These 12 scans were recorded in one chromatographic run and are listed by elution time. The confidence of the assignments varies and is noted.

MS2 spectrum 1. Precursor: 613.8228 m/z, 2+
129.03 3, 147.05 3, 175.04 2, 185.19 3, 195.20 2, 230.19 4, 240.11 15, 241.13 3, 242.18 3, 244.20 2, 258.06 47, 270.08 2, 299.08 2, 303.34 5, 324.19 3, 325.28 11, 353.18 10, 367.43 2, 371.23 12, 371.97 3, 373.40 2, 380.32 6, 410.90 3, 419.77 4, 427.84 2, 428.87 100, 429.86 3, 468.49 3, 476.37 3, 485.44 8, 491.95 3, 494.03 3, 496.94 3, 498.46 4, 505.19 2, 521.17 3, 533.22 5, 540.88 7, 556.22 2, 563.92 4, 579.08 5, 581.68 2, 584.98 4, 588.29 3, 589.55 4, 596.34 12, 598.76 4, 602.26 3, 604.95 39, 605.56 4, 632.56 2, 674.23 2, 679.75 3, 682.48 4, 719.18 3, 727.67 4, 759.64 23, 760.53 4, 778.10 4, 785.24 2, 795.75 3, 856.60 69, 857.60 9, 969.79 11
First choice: EQLPPETEKR
Certainty: almost certain
Monoisotopic mass: 1225.6303 Da | Precursor mass error: +0.6 ppm
Identified fragments: y7²⁺ at 428.87, y7 at 856.60, b2 at 258.06, precursor-H2O²⁺ at 604.95, y6 at 759.64, b2-H2O at 240.11, b3 at 371.23, y8 at 969.79, b3-H2O at 353.18, y7 M+1 at 857.60, y8²⁺ at 485.44, y2 at 303.34, a2 at 230.19, y6 M+1 at 760.53, b4 at 468.49

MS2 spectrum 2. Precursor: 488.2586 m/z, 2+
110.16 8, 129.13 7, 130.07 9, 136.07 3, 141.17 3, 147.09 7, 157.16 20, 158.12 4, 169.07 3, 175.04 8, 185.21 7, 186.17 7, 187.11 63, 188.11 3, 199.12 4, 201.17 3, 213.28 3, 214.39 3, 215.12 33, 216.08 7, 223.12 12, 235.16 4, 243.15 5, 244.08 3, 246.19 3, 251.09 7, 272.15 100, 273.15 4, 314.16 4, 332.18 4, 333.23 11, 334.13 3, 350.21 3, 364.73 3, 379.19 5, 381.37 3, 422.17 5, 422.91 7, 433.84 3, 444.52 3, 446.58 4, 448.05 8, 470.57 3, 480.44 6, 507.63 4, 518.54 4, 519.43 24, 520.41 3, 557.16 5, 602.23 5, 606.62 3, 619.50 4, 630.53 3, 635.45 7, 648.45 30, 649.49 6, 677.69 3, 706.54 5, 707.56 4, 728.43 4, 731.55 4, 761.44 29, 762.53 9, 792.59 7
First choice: TLIEADASR
Certainty: almost certain
Monoisotopic mass: 974.5033 Da | Precursor mass error: -0.6 ppm
Identified fragments: a2 at 187.11, b2 at 215.12, y6 at 648.45, y7 at 761.44, y5 at 519.43, y1-H2O at 157.16, y3 at 333.23, y7 M+1 at 762.53, y4 at 448.05, y1 at 175.04, y6 M+1 at 649.49, y5 M+1 at 520.41

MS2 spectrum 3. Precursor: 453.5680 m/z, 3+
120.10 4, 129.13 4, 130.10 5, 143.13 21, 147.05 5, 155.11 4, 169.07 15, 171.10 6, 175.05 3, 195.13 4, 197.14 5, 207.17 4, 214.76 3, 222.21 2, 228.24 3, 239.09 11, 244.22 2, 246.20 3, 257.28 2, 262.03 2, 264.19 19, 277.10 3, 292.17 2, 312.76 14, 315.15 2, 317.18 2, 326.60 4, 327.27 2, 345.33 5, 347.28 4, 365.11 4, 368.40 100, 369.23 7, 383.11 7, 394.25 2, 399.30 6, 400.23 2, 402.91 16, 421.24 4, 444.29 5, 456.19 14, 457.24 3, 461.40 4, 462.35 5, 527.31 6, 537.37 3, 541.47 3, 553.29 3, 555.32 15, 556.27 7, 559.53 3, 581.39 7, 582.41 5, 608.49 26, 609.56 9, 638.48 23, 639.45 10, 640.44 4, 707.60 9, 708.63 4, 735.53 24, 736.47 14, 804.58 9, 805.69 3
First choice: THC[Carbamidomethyl]GVPVFNTVK
Certainty: almost certain
Monoisotopic mass: 1357.6813 Da | Precursor mass error: +0.7 ppm
Identified fragments: y5 at 608.49, y7²⁺ at 402.91, b5 at 555.32, b4 at 456.19, b2 at 239.09, y6 at 707.60, y5 M+1 at 609.56, y7 at 804.58, b5 M+1 at 556.27, b3 at 399.30, y3 at 347.28, y6 M+1 at 708.63, y4 at 461.40, y7 M+1 at 805.69, b5-H2O at 537.37, b4 M+1 at 457.24, y2 at 246.20

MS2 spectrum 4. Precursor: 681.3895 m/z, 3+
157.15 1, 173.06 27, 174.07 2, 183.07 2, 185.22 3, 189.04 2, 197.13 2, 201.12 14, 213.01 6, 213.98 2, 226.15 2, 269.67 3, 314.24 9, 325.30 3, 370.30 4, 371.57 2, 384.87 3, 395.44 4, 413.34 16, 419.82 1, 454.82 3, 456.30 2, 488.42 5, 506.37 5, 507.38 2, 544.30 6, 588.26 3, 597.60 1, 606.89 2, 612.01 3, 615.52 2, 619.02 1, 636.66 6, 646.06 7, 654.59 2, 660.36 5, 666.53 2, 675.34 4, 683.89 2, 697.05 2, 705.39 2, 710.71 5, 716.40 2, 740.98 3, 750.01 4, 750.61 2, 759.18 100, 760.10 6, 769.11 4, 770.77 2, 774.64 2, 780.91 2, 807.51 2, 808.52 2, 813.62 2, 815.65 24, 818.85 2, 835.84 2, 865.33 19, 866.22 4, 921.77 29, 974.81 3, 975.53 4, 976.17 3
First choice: TVIVIPETQSAEKKETLR
Certainty: highly likely
Monoisotopic mass: 2041.1419 Da | Precursor mass error: +2.3 ppm
Identified fragments: y13²⁺ at 759.18, y16²⁺ at 921.77, a2 at 173.06, y14²⁺ at 815.65, y15²⁺ at 865.33, b4 at 413.34, b2 at 201.12, b3 at 314.24, y11²⁺ at 646.06

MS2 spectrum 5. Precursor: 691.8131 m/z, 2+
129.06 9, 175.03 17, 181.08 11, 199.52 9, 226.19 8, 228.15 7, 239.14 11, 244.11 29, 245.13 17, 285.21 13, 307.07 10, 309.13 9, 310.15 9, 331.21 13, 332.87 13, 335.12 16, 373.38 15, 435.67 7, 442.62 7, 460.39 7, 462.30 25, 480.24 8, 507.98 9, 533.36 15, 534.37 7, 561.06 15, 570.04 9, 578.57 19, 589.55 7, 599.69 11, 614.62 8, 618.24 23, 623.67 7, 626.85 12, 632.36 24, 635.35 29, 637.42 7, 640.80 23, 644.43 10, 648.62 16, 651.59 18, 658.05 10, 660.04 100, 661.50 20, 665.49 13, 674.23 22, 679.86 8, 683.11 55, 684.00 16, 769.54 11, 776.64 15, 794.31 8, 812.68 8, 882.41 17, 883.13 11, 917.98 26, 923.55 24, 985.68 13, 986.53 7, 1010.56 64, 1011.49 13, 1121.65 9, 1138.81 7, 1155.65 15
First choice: M[Oxidation]PQSFDQAMGVR
Certainty: almost certain
Monoisotopic mass: 1381.6119 Da | Precursor mass error: -0.2 ppm
Identified fragments: y9 at 1010.56, precursor-H2O²⁺ at 683.11, y4 at 462.30, y8 at 923.55, y6 at 661.50, y1 at 175.03, y7 at 776.64, b3 at 373.38, y5 at 533.36, y9 M+1 at 1011.49, y3 at 331.21, y6-NH3 at 644.43, y10²⁺ at 570.04, y10-NH3 at 1121.65, b4 at 460.39, y10 at 1138.81, b2-NH3 at 228.15, b5-H2O at 589.55

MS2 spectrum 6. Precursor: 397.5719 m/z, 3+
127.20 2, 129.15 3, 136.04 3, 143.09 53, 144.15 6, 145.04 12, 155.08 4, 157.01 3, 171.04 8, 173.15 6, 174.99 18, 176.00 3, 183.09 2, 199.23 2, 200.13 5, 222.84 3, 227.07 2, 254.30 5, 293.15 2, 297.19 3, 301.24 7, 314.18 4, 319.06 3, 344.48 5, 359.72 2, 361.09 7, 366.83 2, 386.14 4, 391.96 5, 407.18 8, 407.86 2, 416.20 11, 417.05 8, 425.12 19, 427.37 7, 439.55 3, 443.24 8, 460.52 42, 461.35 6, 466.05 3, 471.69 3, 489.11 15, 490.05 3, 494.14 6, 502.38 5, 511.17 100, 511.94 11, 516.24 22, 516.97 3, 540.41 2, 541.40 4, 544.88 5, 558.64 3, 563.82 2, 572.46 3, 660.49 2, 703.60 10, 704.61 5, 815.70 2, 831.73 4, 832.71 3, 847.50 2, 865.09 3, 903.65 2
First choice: GLTAQYLLRR
Certainty: almost certain
Monoisotopic mass: 1189.6931 Da | Precursor mass error: +0.6 ppm
Identified fragments: y8²⁺ at 511.17, a2 at 143.09, y7²⁺ at 460.52, y6²⁺ at 425.12, y1 at 174.99, y6-NH3²⁺ or y6-H2O²⁺ at 416.20, b2 at 171.04, Y immonium at 136.04

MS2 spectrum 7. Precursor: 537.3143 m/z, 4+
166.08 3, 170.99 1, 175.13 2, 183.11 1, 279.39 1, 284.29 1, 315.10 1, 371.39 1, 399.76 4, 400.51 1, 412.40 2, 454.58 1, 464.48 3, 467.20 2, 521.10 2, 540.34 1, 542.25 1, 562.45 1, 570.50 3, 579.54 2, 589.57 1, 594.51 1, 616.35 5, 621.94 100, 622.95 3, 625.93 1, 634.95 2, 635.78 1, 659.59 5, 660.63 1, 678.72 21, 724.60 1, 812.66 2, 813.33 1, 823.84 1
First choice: LGIPLREVEVLEGIAPERR
Certainty: almost certain
Monoisotopic mass: 2145.2270 Da | Precursor mass error: +0.5 ppm
Identified fragments: y16³⁺ at 621.94, y18³⁺ at 678.72, y17³⁺ at 659.59, y7²⁺ at 399.76, y8²⁺ at 464.48, y2²⁺ at 166.08, y10²⁺ at 570.50

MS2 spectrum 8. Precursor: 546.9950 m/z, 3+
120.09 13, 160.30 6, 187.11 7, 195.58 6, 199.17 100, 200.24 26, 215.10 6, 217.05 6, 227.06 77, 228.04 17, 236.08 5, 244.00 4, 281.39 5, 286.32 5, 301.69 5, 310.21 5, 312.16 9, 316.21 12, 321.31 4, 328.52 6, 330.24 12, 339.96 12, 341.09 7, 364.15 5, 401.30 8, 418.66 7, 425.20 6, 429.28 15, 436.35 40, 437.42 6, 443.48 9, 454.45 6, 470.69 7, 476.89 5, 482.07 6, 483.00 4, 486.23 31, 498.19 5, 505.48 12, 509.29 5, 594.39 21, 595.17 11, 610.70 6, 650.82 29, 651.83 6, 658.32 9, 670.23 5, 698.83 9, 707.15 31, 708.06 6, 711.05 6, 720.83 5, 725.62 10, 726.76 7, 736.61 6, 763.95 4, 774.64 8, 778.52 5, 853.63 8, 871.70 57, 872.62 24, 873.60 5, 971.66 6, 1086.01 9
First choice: LLLLTDVPGVLDKDK
Certainty: almost certain
Monoisotopic mass: 1637.9604 Da | Precursor mass error: +1.7 ppm
Identified fragments: a2 at 199.17, y8 at 871.70, y8²⁺ at 436.35, y9²⁺ at 486.23, y13²⁺ at 707.15, y12²⁺ at 650.82, y8 M+1 at 872.62, y4 at 505.48, y7 at 774.64

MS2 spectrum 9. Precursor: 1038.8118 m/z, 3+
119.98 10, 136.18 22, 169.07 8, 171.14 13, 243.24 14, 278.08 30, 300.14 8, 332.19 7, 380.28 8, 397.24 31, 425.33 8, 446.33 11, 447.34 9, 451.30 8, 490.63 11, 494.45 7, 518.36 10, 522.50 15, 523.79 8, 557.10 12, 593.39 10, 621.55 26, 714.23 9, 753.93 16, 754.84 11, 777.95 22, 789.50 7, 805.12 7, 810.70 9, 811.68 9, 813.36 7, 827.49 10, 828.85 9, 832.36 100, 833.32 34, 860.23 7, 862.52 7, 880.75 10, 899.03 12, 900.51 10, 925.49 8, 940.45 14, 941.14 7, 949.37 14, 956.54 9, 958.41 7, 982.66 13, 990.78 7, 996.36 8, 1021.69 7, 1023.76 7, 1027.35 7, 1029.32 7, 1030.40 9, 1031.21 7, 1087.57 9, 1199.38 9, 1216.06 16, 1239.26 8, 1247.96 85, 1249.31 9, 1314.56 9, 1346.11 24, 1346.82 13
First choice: GGYFPVPPQDSAQDM[Oxidation]RGEMLAAMQSMGVK
Certainty: less likely
Alternatives: GGYFPVPPQDSAQDMRGEMLAAM[Oxidation]QSMGVK (less likely); GGYFPVPPQDSAQDMRGEM[Oxidation]LAAMQSMGVK (less likely); GGYFPVPPQDSAQDMRGEMLAAMQSM[Oxidation]GVK (less likely)
Identified fragments for the leading candidate: y23³⁺ at 832.36, y23²⁺ at 1247.96, a4 at 397.24, b3 at 278.08, b6 at 621.55, y25²⁺ at 1346.11, Y immonium at 136.18, b5 at 522.50, y10²⁺ at 518.36, F immonium at 119.98, a6 at 593.39, y15²⁺ at 828.85, y22²⁺ at 1199.38, b4 at 425.33, b9-H2O at 925.49, y19²⁺ at 1029.32, a5 at 494.45

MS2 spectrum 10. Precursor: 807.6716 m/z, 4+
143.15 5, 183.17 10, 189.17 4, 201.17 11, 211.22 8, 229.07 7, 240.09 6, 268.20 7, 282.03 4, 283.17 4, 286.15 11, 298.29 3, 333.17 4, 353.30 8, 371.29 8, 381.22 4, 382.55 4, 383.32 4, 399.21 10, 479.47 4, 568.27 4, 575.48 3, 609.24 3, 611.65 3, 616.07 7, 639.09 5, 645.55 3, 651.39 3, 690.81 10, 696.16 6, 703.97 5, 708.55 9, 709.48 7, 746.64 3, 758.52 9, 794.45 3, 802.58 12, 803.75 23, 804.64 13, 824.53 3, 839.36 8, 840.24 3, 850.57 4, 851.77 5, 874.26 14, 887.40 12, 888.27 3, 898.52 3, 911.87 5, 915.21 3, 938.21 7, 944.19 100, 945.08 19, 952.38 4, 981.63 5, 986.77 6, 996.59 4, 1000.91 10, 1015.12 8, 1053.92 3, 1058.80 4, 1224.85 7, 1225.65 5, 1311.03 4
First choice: EVGLPLATLDDLRGGDPEHNAAALGAVLEGTR
Certainty: highly likely
Monoisotopic mass: 3226.6582 Da | Precursor mass error: -0.3 ppm
Identified fragments: y28³⁺ at 944.19, y26³⁺ at 874.26, y8 at 802.58, b3 at 286.15, a2 at 201.17, y30³⁺ at 1000.91, b4 at 399.21, y14²⁺ at 690.81, b2-H2O at 211.22, a4 at 371.29, b3-H2O at 268.20, b2 at 229.07, y3 at 333.17, b4-H2O at 381.22, y9-NH3 at 898.52, y5 at 575.48, b6 at 609.24

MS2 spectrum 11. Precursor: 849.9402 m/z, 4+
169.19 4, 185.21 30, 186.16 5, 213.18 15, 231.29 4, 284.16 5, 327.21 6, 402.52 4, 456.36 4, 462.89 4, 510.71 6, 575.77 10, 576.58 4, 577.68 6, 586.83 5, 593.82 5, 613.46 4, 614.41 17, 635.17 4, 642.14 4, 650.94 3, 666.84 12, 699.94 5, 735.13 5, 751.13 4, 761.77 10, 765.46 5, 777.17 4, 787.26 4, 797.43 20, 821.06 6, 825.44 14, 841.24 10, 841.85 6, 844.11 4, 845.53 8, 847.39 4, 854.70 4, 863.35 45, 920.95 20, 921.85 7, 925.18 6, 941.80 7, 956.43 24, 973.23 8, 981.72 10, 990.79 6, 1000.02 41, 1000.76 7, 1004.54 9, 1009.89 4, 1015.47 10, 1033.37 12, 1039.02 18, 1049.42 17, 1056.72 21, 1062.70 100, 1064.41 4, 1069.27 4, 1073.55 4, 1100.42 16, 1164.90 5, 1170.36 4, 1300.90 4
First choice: VLAATFNHDTTEVSADPVHLMYVLEQAIRR
Certainty: highly likely
Monoisotopic mass: 3395.7296 Da | Precursor mass error: +0.6 ppm
Identified fragments: y14²⁺ at 863.35, y17²⁺ at 1000.02, a2 at 185.21, y16²⁺ at 956.43, y15²⁺ at 920.95, y18²⁺ at 1049.42, y15³⁺ at 614.41, b2 at 213.18, y17³⁺ at 666.84, b3 at 284.16, b5 at 456.36, b12²⁺ at 650.94

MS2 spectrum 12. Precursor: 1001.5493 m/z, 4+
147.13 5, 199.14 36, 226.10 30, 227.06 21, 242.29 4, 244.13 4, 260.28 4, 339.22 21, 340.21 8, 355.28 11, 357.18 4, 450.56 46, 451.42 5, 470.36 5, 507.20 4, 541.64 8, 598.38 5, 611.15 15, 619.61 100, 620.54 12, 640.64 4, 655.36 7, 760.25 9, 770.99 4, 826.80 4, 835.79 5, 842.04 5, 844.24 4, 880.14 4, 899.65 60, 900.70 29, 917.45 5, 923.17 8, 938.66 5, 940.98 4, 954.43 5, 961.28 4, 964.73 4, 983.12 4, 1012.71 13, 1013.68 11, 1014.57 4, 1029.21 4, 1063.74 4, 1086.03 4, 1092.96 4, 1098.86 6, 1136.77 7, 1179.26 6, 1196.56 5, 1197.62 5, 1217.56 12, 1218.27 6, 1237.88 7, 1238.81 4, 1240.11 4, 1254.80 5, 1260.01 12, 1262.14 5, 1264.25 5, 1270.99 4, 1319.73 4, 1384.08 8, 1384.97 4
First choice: IIQDQLQVFVNFEEPRKEEAAPLAPQLPFNPALLK
Certainty: highly likely
Monoisotopic mass: 4002.1619 Da | Precursor mass error: +1.6 ppm
Identified fragments: y11²⁺ at 619.61, y8 at 899.65, y8²⁺ at 450.56, a2 at 199.14, y8 M+1 at 900.70, y9 at 1012.71, y33³⁺ at 1260.01, b3 at 355.28, y14²⁺ at 760.25, b24²⁺ at 1384.08, y5 at 541.64, y11 at 1237.88, b8 at 938.66, b5 at 598.38, y1 at 147.13, b4 at 470.36, y2 at 260.28, y11 M+1 at 1238.81, y2-H2O at 242.29

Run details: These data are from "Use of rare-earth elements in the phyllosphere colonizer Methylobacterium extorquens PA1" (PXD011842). The origin of the sample is Methylorubrum extorquens PA1. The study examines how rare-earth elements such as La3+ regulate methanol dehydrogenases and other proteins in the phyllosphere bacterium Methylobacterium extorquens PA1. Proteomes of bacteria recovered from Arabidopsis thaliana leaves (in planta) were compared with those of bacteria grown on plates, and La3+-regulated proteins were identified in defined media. The sample: strain: PA1; material: bacterial cells. Protease for the digest: trypsin. The peptide ions were fragmented by HCD; the mass spectrometer was Orbitrap Fusion. Fragment m/z values are accurate only to about 0.5.